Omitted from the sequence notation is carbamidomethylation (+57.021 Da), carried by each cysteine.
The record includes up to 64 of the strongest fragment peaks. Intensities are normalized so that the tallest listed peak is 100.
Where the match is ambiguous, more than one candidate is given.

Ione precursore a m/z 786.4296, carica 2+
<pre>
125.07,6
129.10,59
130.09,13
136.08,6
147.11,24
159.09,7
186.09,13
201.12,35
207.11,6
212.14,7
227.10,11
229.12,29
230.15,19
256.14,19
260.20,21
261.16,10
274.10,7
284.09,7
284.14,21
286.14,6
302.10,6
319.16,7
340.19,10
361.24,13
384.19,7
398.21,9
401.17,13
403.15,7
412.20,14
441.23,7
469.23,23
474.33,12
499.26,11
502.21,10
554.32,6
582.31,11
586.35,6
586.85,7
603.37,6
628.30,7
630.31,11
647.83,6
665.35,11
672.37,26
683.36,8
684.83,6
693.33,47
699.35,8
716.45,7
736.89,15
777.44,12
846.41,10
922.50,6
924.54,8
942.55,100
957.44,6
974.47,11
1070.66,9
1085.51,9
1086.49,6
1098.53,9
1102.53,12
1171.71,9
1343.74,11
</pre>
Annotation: y1+ +K (147.11), y2+ +L (260.20), y3+ +T (361.24), y4+ +L (474.33), y5+ +E (603.37), y6+ +L (716.45), y8+ +PE (942.55), y10++ +TK (586.35), y12+ +GD (1343.74), y12++ (672.37), y13++ +E (736.89), b2+ +VE (229.12), b3+ +G (286.14), b4+ +D (401.17), b5+ +T (502.21), b6+ +K (630.31), b10+ (1098.53), y1-H2O+ (129.10), y1-NH3+ (130.09), y8-H2O+ (924.54), b12-H2O++ (647.83), a2+ (201.12), internal TK-H2O (212.14), internal PE (227.10), internal TK (230.15), internal GDT (274.10), internal EGD-H2O (284.09), internal EGD (302.10), internal PEL (340.19), internal EGDT (403.15), internal PELE (469.23), internal PELEL (582.31), internal PELELT (683.36), y10++ M+1 (586.85)
Proposed peptide: VEGDTKPELELTLK (confidence 99%)
Monoisotopic mass: 1570.8454 Da | Mass error: -0.5 ppm | Backbone bonds with an ion: 12 of 13 | Order not shown by the fragments: P7-E8
Probable second peptide in the scan: ANPWQQFAETHNK, charge 2, m/z 785.87; its peaks: b2+ (186.09), y2+ (261.16), y3+ (398.21), y4+ (499.26), y5+ (628.30), y6+ (699.35), y7+ (846.41), y8+ (974.47), y9+ (1102.53)

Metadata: Experimental condition: method: data-dependent acquisition. Digested with trypsin. Fragmentation mode: HCD.